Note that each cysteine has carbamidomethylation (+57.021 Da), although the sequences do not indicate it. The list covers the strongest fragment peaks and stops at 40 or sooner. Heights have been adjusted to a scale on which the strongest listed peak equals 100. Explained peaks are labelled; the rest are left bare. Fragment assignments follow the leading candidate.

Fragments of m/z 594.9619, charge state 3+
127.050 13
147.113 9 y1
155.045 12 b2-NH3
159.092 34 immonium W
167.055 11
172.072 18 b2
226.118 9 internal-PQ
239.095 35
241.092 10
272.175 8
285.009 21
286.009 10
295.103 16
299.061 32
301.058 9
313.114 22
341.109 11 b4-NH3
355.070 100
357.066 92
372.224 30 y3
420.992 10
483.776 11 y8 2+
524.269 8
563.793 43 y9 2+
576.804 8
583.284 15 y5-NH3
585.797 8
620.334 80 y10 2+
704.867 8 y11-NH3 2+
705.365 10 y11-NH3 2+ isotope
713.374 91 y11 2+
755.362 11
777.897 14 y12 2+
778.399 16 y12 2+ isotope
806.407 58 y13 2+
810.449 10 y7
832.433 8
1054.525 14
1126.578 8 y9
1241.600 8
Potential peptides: {"GNGEWICRPLNNPQK": 0.99}
PTMs: only the fixed ones
Calculated mass: 1781.8631 Da
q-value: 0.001
From protein: Glucans biosynthesis protein D (mdoD, Q8X9V1)
Location: 309-323
Protein's organism: Escherichia coli

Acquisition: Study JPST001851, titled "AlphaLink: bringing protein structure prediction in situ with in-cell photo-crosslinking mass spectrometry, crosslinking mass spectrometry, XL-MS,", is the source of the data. The sample was obtained from Escherichia coli. Sample conditions: run type: fraction series; strain: K12; material: cells; treatment: photo-leucine labelling and in-cell UV crosslinking; dose: 0.75 mM photo-leucine; time: 22 h growth; medium: M9 minimal medium with 0.2% glucose; extract: membrane fraction, crosslinked peptides enriched by SCX and SEC; fraction: SCX18_SEC6. The protease used was trypsin. Data acquired on Orbitrap Fusion Lumos.